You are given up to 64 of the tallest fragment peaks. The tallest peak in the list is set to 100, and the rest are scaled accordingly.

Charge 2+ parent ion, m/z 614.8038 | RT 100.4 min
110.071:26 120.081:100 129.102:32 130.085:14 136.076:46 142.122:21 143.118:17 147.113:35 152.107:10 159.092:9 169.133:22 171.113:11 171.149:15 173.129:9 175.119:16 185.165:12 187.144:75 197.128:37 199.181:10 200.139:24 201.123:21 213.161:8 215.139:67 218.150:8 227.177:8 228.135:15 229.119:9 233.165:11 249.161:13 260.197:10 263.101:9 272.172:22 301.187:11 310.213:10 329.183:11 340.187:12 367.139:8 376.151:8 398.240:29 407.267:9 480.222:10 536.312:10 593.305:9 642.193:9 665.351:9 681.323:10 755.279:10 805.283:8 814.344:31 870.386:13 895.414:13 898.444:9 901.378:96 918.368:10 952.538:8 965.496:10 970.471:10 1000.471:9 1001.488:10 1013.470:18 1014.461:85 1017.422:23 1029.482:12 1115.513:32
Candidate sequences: {"LTLSC(mmts)EEFIK": "99%"}
Formula: C54H89N11O17S2
Theoretical neutral mass: 1227.5879 Da
Precursor mass error: +4.2 ppm
Explained intensity: 52%
Cleavages seen: 9 of 9
Protein: Persulfide dioxygenase ETHE1, mitochondrial (Ethe1, A6J903)
Position in protein: 215-224
Protein's organism: Rattus norvegicus
Neutral mass: 1227.593 Da
Order not fixed by the main ion series: none
Matched peaks: 120.081: immonium F, 129.102: y1-H2O, 130.085: y1-NH3, 147.113: y1, 173.129: int LS-CO, 187.144: a2, 197.128: b2-H2O, 201.123: int LS, 215.139: b2, 260.197: y2, 310.213: b3-H2O, 407.267: y3, 536.312: y4, 665.351: y5, 814.344: y6, 901.378: y7, 1014.461: y8, 1115.513: y9

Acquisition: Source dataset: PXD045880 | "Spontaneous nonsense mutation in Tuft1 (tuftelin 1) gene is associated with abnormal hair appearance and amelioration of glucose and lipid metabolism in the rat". Sample: Rattus norvegicus. Recorded for this sample: strain: BXH6 recombinant inbred; material: liver; genotype: Tuft1 nonsense mutant. Protein digestion was performed with trypsin. Setup: Orbitrap Exploris 480, HCD.